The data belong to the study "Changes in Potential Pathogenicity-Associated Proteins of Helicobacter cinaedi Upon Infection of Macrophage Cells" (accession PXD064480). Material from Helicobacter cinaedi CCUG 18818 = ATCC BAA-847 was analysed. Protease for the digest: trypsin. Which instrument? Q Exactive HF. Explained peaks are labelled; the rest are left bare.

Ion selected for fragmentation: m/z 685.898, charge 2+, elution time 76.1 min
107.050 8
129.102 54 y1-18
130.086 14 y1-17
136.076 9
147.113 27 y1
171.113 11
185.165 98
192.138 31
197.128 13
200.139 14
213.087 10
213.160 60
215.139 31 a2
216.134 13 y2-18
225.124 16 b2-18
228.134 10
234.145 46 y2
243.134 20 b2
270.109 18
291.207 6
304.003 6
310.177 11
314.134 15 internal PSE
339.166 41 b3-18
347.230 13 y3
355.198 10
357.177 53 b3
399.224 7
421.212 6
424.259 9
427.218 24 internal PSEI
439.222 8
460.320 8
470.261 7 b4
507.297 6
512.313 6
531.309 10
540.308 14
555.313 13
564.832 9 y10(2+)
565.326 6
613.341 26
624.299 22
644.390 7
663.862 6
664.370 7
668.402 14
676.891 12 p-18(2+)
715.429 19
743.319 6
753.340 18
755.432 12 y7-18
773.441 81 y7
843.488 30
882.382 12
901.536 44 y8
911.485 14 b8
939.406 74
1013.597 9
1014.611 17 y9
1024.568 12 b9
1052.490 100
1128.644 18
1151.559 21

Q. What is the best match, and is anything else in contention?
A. ELNIKPSEILSK [almost certain]

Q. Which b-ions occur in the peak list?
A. b2, b3, b4, b8 and b9.

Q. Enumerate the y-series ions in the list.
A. y1, y2, y3, y7, y8, y9 and y10.

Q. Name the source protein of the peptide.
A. Chromosomal replication initiator protein DnaA (dnaA, A0ABN0B9I6), residues 357 to 368.

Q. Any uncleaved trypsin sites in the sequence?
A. None were missed.